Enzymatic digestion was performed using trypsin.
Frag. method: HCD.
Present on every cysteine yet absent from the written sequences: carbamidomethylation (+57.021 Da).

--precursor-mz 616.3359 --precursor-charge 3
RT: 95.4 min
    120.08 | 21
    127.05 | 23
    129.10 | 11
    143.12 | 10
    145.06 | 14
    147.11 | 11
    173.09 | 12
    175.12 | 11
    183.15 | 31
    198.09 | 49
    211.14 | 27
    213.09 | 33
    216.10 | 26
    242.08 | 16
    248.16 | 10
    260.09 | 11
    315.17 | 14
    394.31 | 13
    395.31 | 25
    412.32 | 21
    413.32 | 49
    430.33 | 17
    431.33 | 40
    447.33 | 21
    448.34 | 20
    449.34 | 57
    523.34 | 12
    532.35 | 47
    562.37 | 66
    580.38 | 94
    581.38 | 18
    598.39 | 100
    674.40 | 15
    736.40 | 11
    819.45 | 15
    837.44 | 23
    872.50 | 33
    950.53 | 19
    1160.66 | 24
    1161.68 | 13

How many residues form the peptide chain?
Residues: 17.

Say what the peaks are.
147.11 y1 | 248.16 y2 | 736.40 y6 | 837.44 y7 | 950.53 y8 | 1160.66 y10 | 145.06 b1 | 216.10 b2 | 315.17 b3 | 129.10 y1-H2O | 198.09 b2-H2O | 242.08 internal-DSG-H2O | 260.09 internal-DSG | 120.08 immonium F

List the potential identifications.
(carb)-TAVDSGIPLLTNFQVTK 99%

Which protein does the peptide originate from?
Carbamoyl-phosphate synthase [ammonia], mitochondrial (CPS1, P31327), residues 1455 to 1471.